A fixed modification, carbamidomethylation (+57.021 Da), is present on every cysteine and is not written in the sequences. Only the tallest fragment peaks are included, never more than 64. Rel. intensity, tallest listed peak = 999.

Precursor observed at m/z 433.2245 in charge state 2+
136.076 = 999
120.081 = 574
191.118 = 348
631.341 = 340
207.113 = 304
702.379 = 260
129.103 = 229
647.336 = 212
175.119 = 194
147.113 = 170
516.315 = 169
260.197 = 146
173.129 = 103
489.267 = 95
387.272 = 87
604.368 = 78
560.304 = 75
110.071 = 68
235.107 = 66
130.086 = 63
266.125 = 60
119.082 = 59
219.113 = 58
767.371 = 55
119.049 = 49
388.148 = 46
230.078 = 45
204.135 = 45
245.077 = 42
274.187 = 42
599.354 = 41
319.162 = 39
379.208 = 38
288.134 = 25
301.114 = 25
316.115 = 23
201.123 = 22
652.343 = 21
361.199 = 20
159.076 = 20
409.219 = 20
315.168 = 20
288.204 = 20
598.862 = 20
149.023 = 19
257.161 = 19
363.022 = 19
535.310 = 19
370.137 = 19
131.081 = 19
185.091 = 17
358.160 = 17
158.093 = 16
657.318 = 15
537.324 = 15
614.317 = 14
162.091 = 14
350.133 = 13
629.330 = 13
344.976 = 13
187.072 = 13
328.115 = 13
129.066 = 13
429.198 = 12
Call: YADEIVR
Confidence: firm, 99%
Mass error: +0.4 ppm | Matched intensity: 46% | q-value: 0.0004 | Neutral mass: 864.434 Da | Order taken from the database: none
Peak assignments: 136.076 = immonium Y, 158.093 = y1-NH3, 159.076 = internal AD-CO, 175.119 = y1, 187.072 = internal AD, 207.113 = a2, 235.107 = b2, 245.077 = internal DE, 257.161 = y2-NH3, 274.187 = y2, 316.115 = internal ADE, 350.133 = b3, 358.160 = internal DEI, 387.272 = y3, 429.198 = internal ADEI, 516.315 = y4, 614.317 = y5-NH3, 631.341 = y5, 702.379 = y6

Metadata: Sample origin: Solanum lycopersicum. Recorded for this sample: strain: Micro-Tom; material: stamens from 10 mm floral buds. Protease for the digest: trypsin. The data come from Q Exactive.